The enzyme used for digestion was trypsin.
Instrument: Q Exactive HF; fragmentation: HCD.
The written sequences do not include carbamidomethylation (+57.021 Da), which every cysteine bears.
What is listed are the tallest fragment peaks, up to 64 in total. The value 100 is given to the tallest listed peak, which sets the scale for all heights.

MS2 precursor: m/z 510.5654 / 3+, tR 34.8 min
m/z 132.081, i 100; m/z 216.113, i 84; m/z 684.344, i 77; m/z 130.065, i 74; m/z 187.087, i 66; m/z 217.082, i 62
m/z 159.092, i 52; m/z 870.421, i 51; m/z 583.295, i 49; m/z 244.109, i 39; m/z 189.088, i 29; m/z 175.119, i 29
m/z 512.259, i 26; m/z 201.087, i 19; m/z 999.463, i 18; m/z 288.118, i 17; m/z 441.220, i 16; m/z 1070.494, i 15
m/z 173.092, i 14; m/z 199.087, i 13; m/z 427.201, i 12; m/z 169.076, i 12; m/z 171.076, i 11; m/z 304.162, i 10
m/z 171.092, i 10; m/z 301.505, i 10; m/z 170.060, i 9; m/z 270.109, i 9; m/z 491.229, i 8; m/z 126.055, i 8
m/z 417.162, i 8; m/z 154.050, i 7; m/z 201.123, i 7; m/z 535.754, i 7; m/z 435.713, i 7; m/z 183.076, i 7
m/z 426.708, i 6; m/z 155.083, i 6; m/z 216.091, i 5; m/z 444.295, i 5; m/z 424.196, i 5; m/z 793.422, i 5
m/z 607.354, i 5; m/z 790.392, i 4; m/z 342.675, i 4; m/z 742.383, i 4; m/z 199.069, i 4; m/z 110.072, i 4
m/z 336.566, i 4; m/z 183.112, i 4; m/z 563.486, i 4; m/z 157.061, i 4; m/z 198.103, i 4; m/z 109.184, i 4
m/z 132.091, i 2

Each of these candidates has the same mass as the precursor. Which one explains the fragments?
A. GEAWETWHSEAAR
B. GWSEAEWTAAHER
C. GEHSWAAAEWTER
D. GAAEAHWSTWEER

Which one? B, GWSEAEWTAAHER. Count of matched b and y ions: 1 for A, 13 for B, 2 for C and 2 for D.

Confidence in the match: 99%
Peaks accounted for: imm(H) 110.072 | int. TA-H2O 155.083 | imm(W) 159.092 | int. TA 173.092 | y1 175.119 | int. EA-H2O 183.076 | int. SE-CO 189.088 | int. EA 201.087 | a2 216.113 | int. SE 217.082 | b2 244.109 | int. SEA-H2O 270.109 | int. SEA 288.118 | y2 304.162 | y6^2+ 342.675 | int. SEAE 417.162 | y3-NH3 424.196 | y7-H2O^2+ 426.708 | y7-NH3^2+ 427.201 | y7^2+ 435.713 | y3 441.220 | y8-H2O^2+ 491.229 | y4 512.259 | y9^2+ 535.754 | y5 583.295 | y6 684.344 | y7 870.421 | y8 999.463 | y9 1070.494